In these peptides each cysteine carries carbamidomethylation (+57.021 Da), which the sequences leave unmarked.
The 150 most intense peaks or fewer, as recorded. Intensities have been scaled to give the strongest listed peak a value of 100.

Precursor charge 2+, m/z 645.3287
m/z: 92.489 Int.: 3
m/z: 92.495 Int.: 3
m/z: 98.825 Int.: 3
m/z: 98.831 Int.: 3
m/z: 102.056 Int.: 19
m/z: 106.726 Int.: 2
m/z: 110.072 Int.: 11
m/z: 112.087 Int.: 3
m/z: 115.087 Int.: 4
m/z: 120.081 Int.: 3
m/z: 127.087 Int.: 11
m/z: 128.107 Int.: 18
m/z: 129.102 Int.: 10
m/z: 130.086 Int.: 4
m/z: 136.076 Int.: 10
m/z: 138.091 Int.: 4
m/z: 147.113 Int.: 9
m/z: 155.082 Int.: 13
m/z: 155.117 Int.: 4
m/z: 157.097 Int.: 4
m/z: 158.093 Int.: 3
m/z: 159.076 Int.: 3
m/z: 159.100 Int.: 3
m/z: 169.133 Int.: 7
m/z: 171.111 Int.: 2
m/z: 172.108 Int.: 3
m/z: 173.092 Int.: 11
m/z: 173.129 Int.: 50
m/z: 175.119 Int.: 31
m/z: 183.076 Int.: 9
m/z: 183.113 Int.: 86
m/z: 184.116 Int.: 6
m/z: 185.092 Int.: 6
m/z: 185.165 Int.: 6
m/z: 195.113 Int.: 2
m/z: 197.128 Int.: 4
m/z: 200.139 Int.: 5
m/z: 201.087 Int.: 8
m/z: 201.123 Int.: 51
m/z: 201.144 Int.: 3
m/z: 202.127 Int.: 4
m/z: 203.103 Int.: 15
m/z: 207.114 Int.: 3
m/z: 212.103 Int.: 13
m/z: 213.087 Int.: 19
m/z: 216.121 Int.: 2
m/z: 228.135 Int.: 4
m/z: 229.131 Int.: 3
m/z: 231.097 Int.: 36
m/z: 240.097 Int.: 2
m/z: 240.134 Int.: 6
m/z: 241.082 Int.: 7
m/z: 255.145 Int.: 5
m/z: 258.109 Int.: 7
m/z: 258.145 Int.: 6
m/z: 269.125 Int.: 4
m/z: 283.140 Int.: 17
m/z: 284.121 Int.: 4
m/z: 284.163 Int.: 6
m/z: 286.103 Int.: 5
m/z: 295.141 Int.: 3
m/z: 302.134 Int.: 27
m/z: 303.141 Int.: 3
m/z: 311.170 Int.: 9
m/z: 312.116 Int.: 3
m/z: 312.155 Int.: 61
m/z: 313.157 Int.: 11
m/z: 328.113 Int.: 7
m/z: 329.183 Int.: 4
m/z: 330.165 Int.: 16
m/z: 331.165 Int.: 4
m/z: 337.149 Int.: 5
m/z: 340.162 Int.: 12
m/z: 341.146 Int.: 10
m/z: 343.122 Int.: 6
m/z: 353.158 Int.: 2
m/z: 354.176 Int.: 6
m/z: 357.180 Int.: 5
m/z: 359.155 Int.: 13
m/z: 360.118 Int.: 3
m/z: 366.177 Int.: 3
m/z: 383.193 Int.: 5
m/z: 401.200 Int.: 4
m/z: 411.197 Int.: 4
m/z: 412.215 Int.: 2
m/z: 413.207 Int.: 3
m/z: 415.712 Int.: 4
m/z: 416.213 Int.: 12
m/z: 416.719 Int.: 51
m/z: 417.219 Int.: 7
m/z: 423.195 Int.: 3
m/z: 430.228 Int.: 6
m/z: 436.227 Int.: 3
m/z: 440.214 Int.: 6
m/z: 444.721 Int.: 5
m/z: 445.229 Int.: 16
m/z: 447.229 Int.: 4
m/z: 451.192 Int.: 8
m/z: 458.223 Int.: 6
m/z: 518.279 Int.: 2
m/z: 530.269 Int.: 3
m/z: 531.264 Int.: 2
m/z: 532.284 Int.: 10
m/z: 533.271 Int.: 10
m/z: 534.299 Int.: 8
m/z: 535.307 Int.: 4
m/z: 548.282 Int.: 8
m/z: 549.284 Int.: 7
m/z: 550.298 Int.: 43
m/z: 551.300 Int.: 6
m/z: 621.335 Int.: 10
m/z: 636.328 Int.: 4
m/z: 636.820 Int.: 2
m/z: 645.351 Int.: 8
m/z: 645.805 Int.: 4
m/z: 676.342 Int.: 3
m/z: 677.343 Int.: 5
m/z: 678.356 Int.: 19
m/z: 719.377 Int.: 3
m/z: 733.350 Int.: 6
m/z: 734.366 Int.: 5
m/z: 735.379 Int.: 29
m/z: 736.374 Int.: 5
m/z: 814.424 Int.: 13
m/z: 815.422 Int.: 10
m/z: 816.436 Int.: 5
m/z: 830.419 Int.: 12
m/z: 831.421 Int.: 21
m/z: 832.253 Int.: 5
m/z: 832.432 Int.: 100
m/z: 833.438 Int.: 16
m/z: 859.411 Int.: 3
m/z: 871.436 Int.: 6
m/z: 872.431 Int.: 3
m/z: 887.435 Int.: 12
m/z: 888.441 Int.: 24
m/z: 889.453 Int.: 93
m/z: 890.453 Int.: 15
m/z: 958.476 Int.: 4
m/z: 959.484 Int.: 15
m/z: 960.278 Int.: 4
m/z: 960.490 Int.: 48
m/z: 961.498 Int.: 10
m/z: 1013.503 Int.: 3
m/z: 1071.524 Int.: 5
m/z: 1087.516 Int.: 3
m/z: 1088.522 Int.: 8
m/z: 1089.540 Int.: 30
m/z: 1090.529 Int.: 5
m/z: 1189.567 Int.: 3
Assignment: VTEAGPGGAP(+15.99)VYR
Conf.: speculative
Peak labels: 175.119 -> y1; 550.298 -> y4; 621.335 -> y5; 678.356 -> y6; 735.379 -> y7; 832.432 -> y8; 416.719 -> y8++; 889.453 -> y9; 445.229 -> y9++; 960.490 -> y10; 1089.540 -> y11; 201.123 -> b2; 330.165 -> b3; 401.200 -> b4; 458.223 -> b5; 158.093 -> y1-NH3; 532.284 -> y4-H2O; 533.271 -> y4-NH3; 1071.524 -> y11-H2O; 183.113 -> b2-H2O; 312.155 -> b3-H2O; 383.193 -> b4-H2O; 440.214 -> b5-H2O; 173.129 -> a2; 430.228 -> a5; 636.328 -> prec-H2O++; 636.820 -> prec-NH3++; 127.087 -> GP-CO internal; 155.082 -> GP internal; 157.097 -> AP(+15.99)-CO internal; 173.092 -> EA-CO internal; 183.076 -> EA-H2O internal; 185.092 -> AP(+15.99) internal; 201.087 -> EA internal; 203.103 -> TE-CO internal; 212.103 -> GPG internal; 213.087 -> TE-H2O internal; 231.097 -> TE internal; 240.097 -> EAG-H2O internal; 258.109 -> EAG internal; 269.125 -> GPGG internal; 283.140 -> AGPG internal; 284.163 -> AP(+15.99)V internal; 302.134 -> TEA internal; 359.155 -> TEAG internal; 102.056 -> imm. E; 112.087 -> imm. R-NH3; 136.076 -> imm. Y; 184.116 -> b2-H2O isotope; 202.127 -> b2 isotope; 303.141 -> TEA internal isotope; 313.157 -> b3-H2O isotope; 331.165 -> b3 isotope; 417.219 -> y8++ isotope; 551.300 -> y4 isotope; 833.438 -> y8 isotope; 890.453 -> y9 isotope; 961.498 -> y10 isotope

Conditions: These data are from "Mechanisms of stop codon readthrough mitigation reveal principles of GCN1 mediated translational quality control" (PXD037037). The study's record names Caenorhabditis elegans and Homo sapiens. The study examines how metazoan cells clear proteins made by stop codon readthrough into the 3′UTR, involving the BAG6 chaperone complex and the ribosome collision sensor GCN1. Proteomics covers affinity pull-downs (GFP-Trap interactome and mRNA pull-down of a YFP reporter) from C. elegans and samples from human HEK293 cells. Protease for the digest: trypsin. Note that the data were acquired on Q Exactive HF with HCD fragmentation.